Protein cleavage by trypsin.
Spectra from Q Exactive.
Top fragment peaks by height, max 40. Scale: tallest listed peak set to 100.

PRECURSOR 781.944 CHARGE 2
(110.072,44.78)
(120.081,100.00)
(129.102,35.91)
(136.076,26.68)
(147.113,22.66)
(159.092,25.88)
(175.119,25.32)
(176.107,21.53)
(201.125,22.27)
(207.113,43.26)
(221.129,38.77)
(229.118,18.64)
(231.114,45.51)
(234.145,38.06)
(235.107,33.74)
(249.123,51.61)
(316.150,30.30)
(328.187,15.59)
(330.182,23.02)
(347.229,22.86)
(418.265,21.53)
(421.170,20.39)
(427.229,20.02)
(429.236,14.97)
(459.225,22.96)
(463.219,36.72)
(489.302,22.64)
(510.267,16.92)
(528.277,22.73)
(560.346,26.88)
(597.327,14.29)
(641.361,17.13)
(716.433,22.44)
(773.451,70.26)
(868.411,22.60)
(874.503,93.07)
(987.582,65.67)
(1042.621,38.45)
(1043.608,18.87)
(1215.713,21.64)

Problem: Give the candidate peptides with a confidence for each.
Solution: FTVDLLTGGVAAAISK
Est. probability: 0.99
Not ruled out: n/a

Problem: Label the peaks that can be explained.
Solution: y_1 at 147.11, y_2 at 234.15, y_3 at 347.23, y_4 at 418.27, y_5 at 489.30, y_6 at 560.35, y_8 at 716.43, y_9 at 773.45, y_10 at 874.50, y_11 at 987.58, b_2 at 249.12, b_4 at 463.22, y_1-H2O at 129.10, y_10-NH3(2+) at 429.24, b_2-H2O at 231.11, b_3-H2O at 330.18, a_2 at 221.13, internal TV at 201.13, internal DL at 229.12, internal TVD at 316.15, internal VDL at 328.19, F immonium at 120.08

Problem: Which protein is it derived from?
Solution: ADP/ATP translocase (M513_12527, A0A085MX83), residues 31 to 46.

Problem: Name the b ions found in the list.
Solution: b2 and b4.

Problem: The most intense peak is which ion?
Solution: Ion: F immonium. m/z: 120.081. Corresponds to the immonium ion of phenylalanine.